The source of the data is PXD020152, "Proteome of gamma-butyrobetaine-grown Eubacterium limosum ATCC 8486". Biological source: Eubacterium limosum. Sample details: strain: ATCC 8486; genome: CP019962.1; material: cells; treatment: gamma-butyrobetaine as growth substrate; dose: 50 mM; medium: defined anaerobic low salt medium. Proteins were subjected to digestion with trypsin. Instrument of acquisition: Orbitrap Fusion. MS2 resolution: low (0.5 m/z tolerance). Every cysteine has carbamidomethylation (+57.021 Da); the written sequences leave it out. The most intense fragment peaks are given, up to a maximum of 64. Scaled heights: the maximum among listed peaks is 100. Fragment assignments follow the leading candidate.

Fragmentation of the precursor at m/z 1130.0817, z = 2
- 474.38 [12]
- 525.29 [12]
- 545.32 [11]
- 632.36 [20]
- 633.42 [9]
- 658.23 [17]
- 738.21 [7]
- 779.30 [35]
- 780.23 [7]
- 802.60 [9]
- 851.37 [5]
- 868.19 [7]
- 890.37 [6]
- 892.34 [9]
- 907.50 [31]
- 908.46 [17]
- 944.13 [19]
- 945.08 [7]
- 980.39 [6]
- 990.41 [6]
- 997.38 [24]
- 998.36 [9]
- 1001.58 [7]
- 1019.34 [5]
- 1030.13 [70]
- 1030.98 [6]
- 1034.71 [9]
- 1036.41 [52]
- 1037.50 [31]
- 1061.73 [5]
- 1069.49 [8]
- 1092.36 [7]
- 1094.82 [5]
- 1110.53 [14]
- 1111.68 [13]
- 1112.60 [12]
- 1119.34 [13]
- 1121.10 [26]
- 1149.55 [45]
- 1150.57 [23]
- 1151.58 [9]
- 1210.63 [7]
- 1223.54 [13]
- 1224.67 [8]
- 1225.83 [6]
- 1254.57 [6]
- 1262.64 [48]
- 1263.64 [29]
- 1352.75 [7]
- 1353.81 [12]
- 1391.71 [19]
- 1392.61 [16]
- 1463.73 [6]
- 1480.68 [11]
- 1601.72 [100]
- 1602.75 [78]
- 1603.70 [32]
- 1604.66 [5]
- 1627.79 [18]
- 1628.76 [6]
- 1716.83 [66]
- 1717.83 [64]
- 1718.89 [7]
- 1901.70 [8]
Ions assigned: 474.38 y4+, 545.32 y5+ +A, 632.36 y6+ +S, 779.30 y7+ +F, 907.50 y8+ +Q, 1036.41 y9+ +E, 1149.55 y10+ +I, 1262.64 y11+ +I, 1391.71 y12+ +E, 1601.72 y14+ +PL, 1716.83 y15+ +D, 944.13 y17++ +GI, 1001.58 y18++ +N(deam), 1030.13 y19++ +G, 658.23 b7+, 997.38 b10+ +PLE, 1110.53 b11+ +I, 1223.54 b12+ +I, 1352.75 b13+ +E, 1480.68 b14+ +Q, 1627.79 b15+ +F, 890.37 y8-NH3+, 1019.34 y9-NH3+, 525.29 b6-H2O+, 738.21 b8-NH3+, 851.37 b9-NH3+, 980.39 b10-NH3+, 1463.73 b14-NH3+, 1121.10 parent-H2O++, 633.42 y6+ isotope, 780.23 y7+ isotope, 908.46 y8+ isotope, 998.36 b10+ isotope, 1037.50 y9+ isotope, 1150.57 y10+ isotope, 1224.67 b12+ isotope, 1263.64 y11+ isotope, 1392.61 y12+ isotope, 1602.75 y14+ isotope, 1628.76 b15+ isotope, 1717.83 y15+ isotope
Possible peptides:
1) SLGN(deam)GIDPLEIIEQFSADALR | strong, 95%
Mods: deamidation on N4 | Calculated mass: 2258.1430 Da | Intensity explained: 83%